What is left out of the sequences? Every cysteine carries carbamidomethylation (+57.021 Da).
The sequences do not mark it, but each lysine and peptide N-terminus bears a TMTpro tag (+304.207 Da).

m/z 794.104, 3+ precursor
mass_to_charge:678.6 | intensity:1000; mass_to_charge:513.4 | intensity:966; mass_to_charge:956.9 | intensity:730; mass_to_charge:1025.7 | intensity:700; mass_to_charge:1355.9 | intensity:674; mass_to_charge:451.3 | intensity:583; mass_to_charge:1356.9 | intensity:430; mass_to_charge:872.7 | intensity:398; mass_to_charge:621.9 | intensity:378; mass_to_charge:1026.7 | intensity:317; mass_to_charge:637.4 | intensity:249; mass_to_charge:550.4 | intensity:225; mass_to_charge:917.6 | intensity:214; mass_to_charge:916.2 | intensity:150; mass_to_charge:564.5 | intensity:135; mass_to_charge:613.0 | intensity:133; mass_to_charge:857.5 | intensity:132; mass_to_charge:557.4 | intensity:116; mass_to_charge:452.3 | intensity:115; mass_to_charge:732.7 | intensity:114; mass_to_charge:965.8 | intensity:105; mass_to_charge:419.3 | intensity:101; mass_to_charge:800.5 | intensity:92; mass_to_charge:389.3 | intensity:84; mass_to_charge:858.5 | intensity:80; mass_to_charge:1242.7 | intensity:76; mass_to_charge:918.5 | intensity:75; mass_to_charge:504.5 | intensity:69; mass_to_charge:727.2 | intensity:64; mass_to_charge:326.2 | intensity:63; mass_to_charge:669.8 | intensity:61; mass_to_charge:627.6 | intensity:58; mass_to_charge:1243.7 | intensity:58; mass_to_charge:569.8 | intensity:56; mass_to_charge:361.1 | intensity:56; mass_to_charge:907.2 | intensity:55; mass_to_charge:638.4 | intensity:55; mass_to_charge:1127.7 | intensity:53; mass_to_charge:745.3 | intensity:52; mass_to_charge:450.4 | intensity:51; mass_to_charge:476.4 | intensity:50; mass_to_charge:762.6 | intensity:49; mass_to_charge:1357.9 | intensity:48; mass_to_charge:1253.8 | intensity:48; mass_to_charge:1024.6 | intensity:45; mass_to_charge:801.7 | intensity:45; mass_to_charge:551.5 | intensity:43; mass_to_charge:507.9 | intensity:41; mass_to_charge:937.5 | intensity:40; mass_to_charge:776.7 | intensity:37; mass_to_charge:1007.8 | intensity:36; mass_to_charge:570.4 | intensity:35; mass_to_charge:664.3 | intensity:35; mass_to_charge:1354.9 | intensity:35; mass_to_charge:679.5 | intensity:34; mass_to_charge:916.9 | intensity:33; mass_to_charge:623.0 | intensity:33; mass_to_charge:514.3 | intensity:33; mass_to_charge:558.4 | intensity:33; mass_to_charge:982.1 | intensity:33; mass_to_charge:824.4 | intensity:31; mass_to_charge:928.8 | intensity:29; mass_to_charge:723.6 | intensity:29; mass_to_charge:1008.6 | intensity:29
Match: NPQTGDPIN(+0.98)IPAGYSVK
Confidence in the match: 0.99
PTMs: deamidation on N9
Share of listed intensity explained: 79%
Bonds covered: 11 of 16
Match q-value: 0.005
Source protein: DNA-binding protein HU 1 (DEJ46_24765, A0A5P2AYE4)
Position in protein: 63-79
Neutral mass: 2379.290 Da
Order not fixed by the main ion series: P2-T4, G5-D6, P7-I8, P11-A12
Peaks accounted for: y1 at 451.3, y2 at 550.4, y3 at 637.4, y4 at 800.5, y5 at 857.5, y7 at 1025.7, y7²⁺ at 513.4, y8²⁺ at 569.8, y9 at 1253.8, y9²⁺ at 627.6, y11²⁺ at 732.7, b1 at 419.3, b4 at 745.3, b6 at 917.6, b8 at 1127.7, b8²⁺ at 564.5, b9 at 1242.7, b9²⁺ at 621.9, b10 at 1355.9, b10²⁺ at 678.6, b12²⁺ at 762.6, b14²⁺ at 872.7, b15²⁺ at 916.2, b16²⁺ at 965.8, b9-H2O²⁺ at 613.0, y1 iso1 at 452.3, y2 iso1 at 551.5, y3 iso1 at 638.4, y4 iso1 at 801.7, y5 iso1 at 858.5, b6 iso1 at 918.5, y7 iso1 at 1026.7, b9 iso1 at 1243.7, b10 iso1 at 1356.9

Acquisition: Organism(s): Streptomyces venezuelae. Cleaved with trypsin. Instrument and fragmentation method: Orbitrap Eclipse, CID. Fragments were measured at unit resolution, so match them within 0.5 m/z.